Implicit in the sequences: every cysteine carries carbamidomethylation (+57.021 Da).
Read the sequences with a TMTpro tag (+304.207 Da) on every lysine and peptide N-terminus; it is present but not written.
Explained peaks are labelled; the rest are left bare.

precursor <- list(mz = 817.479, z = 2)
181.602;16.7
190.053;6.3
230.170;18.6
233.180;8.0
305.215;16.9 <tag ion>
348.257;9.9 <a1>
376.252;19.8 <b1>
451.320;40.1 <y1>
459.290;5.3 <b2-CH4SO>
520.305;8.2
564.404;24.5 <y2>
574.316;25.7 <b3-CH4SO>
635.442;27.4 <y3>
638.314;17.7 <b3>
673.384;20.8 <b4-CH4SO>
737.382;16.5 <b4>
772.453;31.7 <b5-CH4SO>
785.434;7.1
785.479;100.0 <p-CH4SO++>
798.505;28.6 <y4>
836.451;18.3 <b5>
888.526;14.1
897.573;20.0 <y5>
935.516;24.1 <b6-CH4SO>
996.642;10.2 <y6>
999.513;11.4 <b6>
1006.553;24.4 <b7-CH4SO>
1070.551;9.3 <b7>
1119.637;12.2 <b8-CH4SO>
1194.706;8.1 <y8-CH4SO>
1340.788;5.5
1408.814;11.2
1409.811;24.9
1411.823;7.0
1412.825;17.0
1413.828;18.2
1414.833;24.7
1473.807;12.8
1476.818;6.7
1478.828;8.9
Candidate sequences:
1. AM[Oxidation]DVVYALK	firm
Matched intensity: 71%
Measured neutral mass: 1632.943 Da
Order taken from the database: M2-D3

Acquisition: This sample is of Mus musculus origin. Sample details: multiplex: pooled TMTpro-16plex channels of mixed experimental conditions. Enzyme used for proteolysis: trypsin. The mass spectrometer used was Orbitrap Eclipse, with HCD as the fragmentation method.